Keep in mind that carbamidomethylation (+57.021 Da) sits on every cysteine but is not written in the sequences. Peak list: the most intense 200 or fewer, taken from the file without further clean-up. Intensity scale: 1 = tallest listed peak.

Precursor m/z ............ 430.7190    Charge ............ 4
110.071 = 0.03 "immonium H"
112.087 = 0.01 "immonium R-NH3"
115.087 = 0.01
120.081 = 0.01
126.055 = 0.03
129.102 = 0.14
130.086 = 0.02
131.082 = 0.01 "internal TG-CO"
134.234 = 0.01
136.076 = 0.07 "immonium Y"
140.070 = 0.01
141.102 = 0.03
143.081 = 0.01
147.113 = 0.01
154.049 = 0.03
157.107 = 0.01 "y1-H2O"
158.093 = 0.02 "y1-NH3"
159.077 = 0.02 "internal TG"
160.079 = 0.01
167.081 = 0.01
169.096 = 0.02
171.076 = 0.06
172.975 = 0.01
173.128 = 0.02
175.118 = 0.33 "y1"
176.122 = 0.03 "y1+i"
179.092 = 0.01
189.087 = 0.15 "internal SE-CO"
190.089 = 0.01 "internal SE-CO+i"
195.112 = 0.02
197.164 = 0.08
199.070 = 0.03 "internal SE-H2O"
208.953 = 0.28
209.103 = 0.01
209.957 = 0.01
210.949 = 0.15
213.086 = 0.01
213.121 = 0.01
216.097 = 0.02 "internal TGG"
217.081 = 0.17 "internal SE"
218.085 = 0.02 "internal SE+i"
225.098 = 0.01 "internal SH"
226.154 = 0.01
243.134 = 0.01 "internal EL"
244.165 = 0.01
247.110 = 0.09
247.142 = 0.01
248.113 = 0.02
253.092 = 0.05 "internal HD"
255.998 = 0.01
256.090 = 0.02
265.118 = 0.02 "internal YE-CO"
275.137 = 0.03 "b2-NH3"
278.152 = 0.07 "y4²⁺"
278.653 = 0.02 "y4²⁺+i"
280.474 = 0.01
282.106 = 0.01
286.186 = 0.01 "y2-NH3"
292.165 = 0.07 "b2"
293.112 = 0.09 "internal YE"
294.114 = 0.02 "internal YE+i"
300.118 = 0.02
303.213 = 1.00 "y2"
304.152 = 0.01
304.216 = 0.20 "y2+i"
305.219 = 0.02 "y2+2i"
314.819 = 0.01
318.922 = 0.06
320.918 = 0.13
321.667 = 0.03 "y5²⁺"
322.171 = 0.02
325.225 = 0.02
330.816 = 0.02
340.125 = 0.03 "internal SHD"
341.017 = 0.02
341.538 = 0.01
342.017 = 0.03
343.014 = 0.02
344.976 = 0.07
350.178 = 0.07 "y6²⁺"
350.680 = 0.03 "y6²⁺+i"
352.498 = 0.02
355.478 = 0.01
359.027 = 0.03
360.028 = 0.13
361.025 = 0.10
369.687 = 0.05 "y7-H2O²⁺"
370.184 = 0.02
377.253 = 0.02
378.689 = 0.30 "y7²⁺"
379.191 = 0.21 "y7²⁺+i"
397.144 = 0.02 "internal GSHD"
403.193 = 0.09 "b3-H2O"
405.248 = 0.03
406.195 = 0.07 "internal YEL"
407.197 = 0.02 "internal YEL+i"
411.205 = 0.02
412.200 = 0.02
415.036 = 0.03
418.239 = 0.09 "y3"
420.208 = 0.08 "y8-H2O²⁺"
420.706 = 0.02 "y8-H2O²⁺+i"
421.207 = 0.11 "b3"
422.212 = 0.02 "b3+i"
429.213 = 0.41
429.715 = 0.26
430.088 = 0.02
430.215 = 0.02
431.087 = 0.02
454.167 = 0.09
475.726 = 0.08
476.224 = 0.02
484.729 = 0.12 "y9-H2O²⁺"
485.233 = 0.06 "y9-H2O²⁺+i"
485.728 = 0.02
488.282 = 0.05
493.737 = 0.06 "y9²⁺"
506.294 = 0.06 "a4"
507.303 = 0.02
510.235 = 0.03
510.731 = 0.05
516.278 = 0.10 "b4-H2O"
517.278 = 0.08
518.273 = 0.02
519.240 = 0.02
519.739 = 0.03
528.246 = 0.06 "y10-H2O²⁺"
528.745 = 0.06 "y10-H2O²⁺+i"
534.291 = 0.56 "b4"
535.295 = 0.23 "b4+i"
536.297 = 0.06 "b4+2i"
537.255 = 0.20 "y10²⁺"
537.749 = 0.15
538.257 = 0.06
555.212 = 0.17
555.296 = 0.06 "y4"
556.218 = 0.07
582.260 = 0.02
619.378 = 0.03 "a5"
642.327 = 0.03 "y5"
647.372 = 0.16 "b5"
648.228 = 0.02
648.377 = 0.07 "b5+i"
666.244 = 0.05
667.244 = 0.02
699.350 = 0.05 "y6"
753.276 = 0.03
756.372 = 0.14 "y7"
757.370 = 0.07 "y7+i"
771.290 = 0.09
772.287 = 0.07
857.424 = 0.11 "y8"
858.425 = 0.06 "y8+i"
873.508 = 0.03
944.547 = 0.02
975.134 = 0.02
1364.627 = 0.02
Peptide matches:
1. KYELISETGGSHDKR [confident]
Mods: none | Bond coverage: 13 of 14

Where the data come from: The sample originates from Homo sapiens. The fragmentation method was HCD.